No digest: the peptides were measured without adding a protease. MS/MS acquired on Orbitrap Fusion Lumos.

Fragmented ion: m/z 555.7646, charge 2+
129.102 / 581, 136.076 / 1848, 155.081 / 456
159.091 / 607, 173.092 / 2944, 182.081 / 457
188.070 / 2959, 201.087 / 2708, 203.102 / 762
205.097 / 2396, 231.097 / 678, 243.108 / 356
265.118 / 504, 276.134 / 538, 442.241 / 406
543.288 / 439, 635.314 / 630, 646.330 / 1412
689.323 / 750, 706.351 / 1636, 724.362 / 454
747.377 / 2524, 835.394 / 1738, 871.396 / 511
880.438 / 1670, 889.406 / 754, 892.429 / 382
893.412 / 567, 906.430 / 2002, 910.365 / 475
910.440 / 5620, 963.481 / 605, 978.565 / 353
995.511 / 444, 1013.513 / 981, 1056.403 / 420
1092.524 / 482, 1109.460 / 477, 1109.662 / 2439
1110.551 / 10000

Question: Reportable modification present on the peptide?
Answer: Negative.

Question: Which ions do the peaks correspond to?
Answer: y(1) (205.097), y(2) (276.134), y(5) (646.330), y(6) (747.377), y(7) (910.440), b(2) (201.087), b(7) (835.394), b(8) (906.430), y(7)-H2O (892.429), y(7)-NH3 (893.412), b(6)-H2O (689.323), b(8)-NH3 (889.406), a(2) (173.092), int. NQ (243.108), int. YT (265.118), int. KNQA (442.241), immonium Y (136.076), immonium W (159.091)

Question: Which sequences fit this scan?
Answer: {"AEYTKNQAW": "99%"}

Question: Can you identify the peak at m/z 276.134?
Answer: The ion at m/z 276.134 is y(2), corresponding to the last 2 residues (AW), charge 1+.

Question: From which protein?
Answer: Protein O-glucosyltransferase 1 (POGLUT1, Q8NBL1), residues 234 to 242.